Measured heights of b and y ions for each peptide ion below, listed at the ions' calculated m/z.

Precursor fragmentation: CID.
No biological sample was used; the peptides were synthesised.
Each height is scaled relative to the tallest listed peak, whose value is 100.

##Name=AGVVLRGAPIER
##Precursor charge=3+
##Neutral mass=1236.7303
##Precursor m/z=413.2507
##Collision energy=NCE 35
m/z,I,label
129.07,3,b2
175.12,1,y1
209.13,1,y3²⁺
228.13,11,b3
257.65,27,y4²⁺
293.17,1,y5²⁺
298.70,10,b6²⁺
304.16,2,y2
327.20,7,b4
327.21,7,b7²⁺
362.73,47,b8²⁺
399.73,6,y7²⁺
417.25,1,y3
440.29,1,b5
456.27,39,y8²⁺
467.80,1,b10²⁺
505.81,100,y9²⁺
514.30,51,y4
532.32,1,b11²⁺
555.34,41,y10²⁺
583.85,25,y11²⁺
585.34,5,y5
596.39,1,b6
642.36,4,y6
653.41,1,b7
724.45,9,b8

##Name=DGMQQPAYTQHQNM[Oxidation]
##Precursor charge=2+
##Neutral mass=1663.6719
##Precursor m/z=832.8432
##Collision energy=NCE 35
m/z,I,label
280.10,1,y2
304.10,4,b3
408.15,1,y3
432.15,7,b4
469.20,1,y7²⁺
504.71,1,y8²⁺
545.21,6,y4
553.24,2,y9²⁺
560.21,20,b5
617.27,2,y10²⁺
629.27,1,b11²⁺
657.27,2,b6
673.27,4,y5
681.30,6,y11²⁺
693.30,1,b12²⁺
728.30,8,b7
746.82,4,y12²⁺
750.32,8,b13²⁺
774.32,34,y6
775.33,10,y13²⁺
891.37,17,b8
937.38,16,y7
992.41,4,b9
1008.42,4,y8
1105.47,100,y9
1120.47,2,b10
1233.53,7,y10
1257.53,1,b11
1361.59,1,y11
1385.59,2,b12
1499.63,1,b13

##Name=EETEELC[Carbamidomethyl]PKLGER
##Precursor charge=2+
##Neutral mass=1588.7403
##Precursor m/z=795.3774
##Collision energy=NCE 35
m/z,I,label
259.09,4,b2
304.16,1,y2
360.14,9,b3
361.18,19,y3
430.23,3,y7²⁺
474.27,19,y4
486.77,4,y8²⁺
489.18,2,b4
551.29,9,y9²⁺
602.36,7,y5
615.29,1,b10²⁺
615.81,12,y10²⁺
618.23,6,b5
666.33,47,y11²⁺
699.41,100,y6
708.32,1,b12²⁺
731.31,60,b6
859.45,75,y7
891.34,7,b7
972.53,37,y8
988.39,1,b8
1101.57,21,y9
1116.49,1,b9
1229.57,9,b10
1230.61,11,y10
1286.59,1,b11
1331.66,5,y11
1415.64,5,b12

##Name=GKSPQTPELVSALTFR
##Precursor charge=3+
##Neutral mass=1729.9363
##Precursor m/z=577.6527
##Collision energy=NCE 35
m/z,I,label
175.12,2,y1
186.12,19,b2
212.12,1,y3²⁺
249.64,1,b5²⁺
268.66,1,y4²⁺
273.16,5,b3
300.16,1,b6²⁺
304.18,1,y5²⁺
322.19,26,y2
347.70,18,y6²⁺
348.69,2,b7²⁺
370.21,1,b4
397.23,13,y7²⁺
413.21,2,b8²⁺
423.24,61,y3
453.77,3,y8²⁺
469.75,12,b9²⁺
498.27,7,b5
518.30,9,y9²⁺
519.28,31,b10²⁺
536.32,85,y4
562.80,37,b11²⁺
566.82,27,y10²⁺
598.32,52,b12²⁺
599.31,25,b6
607.36,38,y5
617.35,12,y11²⁺
654.86,53,b13²⁺
681.37,2,y12²⁺
694.39,100,y6
696.37,27,b7
705.39,34,b14²⁺
729.90,6,y13²⁺
773.42,30,y14²⁺
778.92,8,b15²⁺
793.46,22,y7
825.41,9,b8
837.46,2,y15²⁺
906.54,3,y8
938.49,12,b9
1035.58,1,y9
1037.56,17,b10
1124.59,3,b11
1132.64,1,y10
1195.63,1,b12

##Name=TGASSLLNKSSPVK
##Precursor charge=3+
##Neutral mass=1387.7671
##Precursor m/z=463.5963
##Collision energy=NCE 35
m/z,I,label
147.11,1,y1
159.08,8,b2
172.12,1,y3²⁺
230.11,4,b3
246.18,2,y2
317.15,1,b4
323.20,1,y6²⁺
343.23,1,y3
380.22,2,y7²⁺
404.18,1,b5
430.27,2,y4
436.75,2,b9²⁺
436.76,2,y8²⁺
493.31,2,y9²⁺
517.26,3,b6
517.30,3,y5
523.78,1,b11²⁺
536.82,10,y10²⁺
572.30,1,b12²⁺
580.34,30,y11²⁺
615.86,100,y12²⁺
621.84,2,b13²⁺
630.35,1,b7
644.37,34,y13²⁺
744.39,1,b8
759.44,1,y7
872.48,1,b9
872.52,1,y8
959.52,1,b10
1046.55,1,b11

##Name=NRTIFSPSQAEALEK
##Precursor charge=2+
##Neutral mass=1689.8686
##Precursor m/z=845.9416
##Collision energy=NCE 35
m/z,I,label
271.15,6,b2
276.16,12,y2
372.20,5,b3
389.24,23,y3
408.72,1,b7²⁺
438.23,1,y8²⁺
452.24,2,b8²⁺
460.28,57,y4
485.28,21,b4
516.27,5,b9²⁺
530.27,2,y10²⁺
551.79,21,b10²⁺
589.32,18,y5
603.80,1,y11²⁺
616.31,27,b11²⁺
632.35,81,b5
651.83,21,b12²⁺
660.35,30,y12²⁺
660.36,30,y6
708.37,7,b13²⁺
710.87,3,y13²⁺
719.38,98,b6
772.89,10,b14²⁺
788.41,17,y7
788.92,17,y14²⁺
816.44,10,b7
875.45,10,y8
903.47,20,b8
972.50,67,y9
1031.53,43,b9
1059.53,52,y10
1102.56,37,b10
1206.60,25,y11
1231.61,100,b11
1302.64,69,b12
1319.68,9,y12
1415.73,78,b13
1420.73,19,y13
1544.77,60,b14

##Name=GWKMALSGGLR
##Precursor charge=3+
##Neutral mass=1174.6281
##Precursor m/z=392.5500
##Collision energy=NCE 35
m/z,I,label
173.12,1,y3²⁺
175.12,4,y1
201.63,9,y4²⁺
244.11,36,b2
245.14,87,y5²⁺
252.13,1,b4²⁺
287.64,2,b5²⁺
288.20,7,y2
301.68,9,y6²⁺
344.19,77,b6²⁺
345.22,43,y3
372.20,2,b3
402.25,83,y4
416.21,11,b8²⁺
466.77,58,y9²⁺
489.28,100,y5
501.27,2,b10²⁺
503.24,2,b4
574.28,17,b5
602.36,2,y6
673.40,1,y7
687.36,36,b6
774.40,2,b7
804.44,1,y8
888.44,1,b9

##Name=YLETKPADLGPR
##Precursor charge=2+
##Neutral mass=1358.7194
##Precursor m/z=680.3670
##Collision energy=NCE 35
m/z,I,label
272.17,1,y2
277.15,10,b2
329.19,2,y3
363.20,1,y7²⁺
366.70,1,b6²⁺
402.22,1,b7²⁺
406.20,5,b3
427.25,1,y8²⁺
442.28,59,y4
477.77,5,y9²⁺
507.24,12,b4
516.27,1,b9²⁺
542.29,13,y10²⁺
557.30,2,y5
593.31,1,b11²⁺
598.84,6,y11²⁺
628.34,2,y6
635.34,6,b5
725.39,100,y7
732.39,1,b6
803.43,1,b7
853.49,12,y8
918.46,36,b8
954.54,19,y9
1031.54,1,b9
1083.58,8,y10
1088.56,2,b10
1185.61,1,b11
1196.66,1,y11

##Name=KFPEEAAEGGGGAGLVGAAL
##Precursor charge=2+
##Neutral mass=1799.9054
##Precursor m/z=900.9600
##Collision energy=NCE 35
m/z,I,label
274.18,2,y3
276.17,3,b2
331.20,12,y4
373.22,5,b3
430.27,22,y5
502.27,7,b4
537.25,4,b11²⁺
543.35,13,y6
565.76,7,b12²⁺
600.37,17,y7
601.28,13,b13²⁺
631.31,26,b5
671.41,27,y8
686.33,21,b15²⁺
702.35,29,b6
728.43,21,y9
735.86,50,b16²⁺
764.38,43,b17²⁺
773.38,54,b7
785.45,46,y10
799.89,73,b18²⁺
835.41,100,b19²⁺
842.47,45,y11
959.45,38,b9
1016.47,22,b10
1028.54,28,y13
1073.49,25,b11
1099.57,36,y14
1130.51,33,b12
1170.61,15,y15
1201.55,46,b13
1258.57,22,b14
1299.65,13,y16
1371.65,63,b15
1428.70,4,y17
1470.72,94,b16
1525.75,33,y18
1527.74,11,b17
1598.78,3,b18
1672.82,1,y19

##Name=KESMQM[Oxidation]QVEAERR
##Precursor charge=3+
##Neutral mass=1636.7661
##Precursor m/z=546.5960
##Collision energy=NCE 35
m/z,I,label
166.11,9,y2²⁺
173.09,1,b3²⁺
175.12,8,y1
230.63,1,y3²⁺
258.14,2,b2
266.15,3,y4²⁺
330.67,7,y5²⁺
331.22,4,y2
345.18,1,b3
376.16,1,b6²⁺
380.21,2,y6²⁺
440.19,1,b7²⁺
444.24,5,y7²⁺
460.26,1,y3
476.22,6,b4
489.72,1,b8²⁺
531.30,7,y4
554.24,1,b9²⁺
589.76,1,b10²⁺
604.28,1,b5
647.31,3,y10²⁺
660.34,3,y5
690.82,100,y11²⁺
732.33,5,b12²⁺
751.31,2,b6
755.34,76,y12²⁺
759.41,4,y6
879.37,1,b7
887.47,1,y7
978.44,1,b8
1034.50,1,y8
1107.48,1,b9
1178.52,1,b10
1307.56,3,b11